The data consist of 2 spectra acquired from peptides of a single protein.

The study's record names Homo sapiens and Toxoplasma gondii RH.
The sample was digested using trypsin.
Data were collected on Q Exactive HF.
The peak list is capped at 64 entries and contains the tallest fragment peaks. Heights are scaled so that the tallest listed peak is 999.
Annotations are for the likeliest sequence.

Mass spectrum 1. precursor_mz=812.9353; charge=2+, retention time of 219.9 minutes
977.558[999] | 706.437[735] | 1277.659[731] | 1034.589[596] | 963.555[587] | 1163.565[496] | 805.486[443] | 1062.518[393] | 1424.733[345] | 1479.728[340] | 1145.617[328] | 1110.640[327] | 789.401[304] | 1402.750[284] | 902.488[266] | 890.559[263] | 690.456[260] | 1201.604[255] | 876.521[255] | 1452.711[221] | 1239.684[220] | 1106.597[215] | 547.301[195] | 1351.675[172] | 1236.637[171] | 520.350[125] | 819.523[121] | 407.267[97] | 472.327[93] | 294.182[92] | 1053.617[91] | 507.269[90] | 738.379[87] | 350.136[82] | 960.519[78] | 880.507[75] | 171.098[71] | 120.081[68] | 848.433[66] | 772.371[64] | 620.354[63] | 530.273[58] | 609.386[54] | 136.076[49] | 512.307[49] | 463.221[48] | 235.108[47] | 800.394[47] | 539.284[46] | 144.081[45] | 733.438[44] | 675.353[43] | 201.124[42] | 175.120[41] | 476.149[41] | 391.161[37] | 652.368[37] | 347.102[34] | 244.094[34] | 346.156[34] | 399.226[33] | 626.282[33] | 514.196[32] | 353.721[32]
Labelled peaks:
294.182,y2
407.267,y3
520.350,y4
690.456,y6
805.486,y7
876.521,y8
963.555,y9
1034.589,y10
1424.733,y13
201.124,b2
463.221,b4
1145.617,y11-NH3
244.094,int(AN[Deamidated]G)
350.136,int(SFD)
391.161,int(FDQ)
399.226,int(N[Deamidated]GIL)
120.081,immonium F
Call: ISFDQASAN[Deamidated]GILLFK - secure

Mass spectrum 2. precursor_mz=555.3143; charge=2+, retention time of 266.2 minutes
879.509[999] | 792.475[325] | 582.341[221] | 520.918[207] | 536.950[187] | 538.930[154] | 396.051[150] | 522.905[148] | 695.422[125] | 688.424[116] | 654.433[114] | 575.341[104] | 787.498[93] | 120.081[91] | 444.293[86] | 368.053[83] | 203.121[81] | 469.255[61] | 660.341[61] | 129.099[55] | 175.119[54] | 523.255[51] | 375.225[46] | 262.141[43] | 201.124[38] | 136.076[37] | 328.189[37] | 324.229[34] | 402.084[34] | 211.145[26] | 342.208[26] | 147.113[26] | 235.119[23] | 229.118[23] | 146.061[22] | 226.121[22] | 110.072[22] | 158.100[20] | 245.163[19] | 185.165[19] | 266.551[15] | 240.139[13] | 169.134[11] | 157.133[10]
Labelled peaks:
175.119,y1
469.255,y3
582.341,y4
695.422,y5
792.475,y6
879.509,y7
203.121,a2
211.145,int(PL)
324.229,int(PLL)
120.081,immonium F
Call: MVSPLLFFR - secure

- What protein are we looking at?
  Exportin 7, putative (BN1205_053090, B9PYV2, Toxoplasma gondii).

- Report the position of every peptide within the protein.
  MVSPLLFFR (438-446), ISFDQASANGILLFK (869-883).

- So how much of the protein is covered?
  Covered: 24 of 1147 residues = 2%.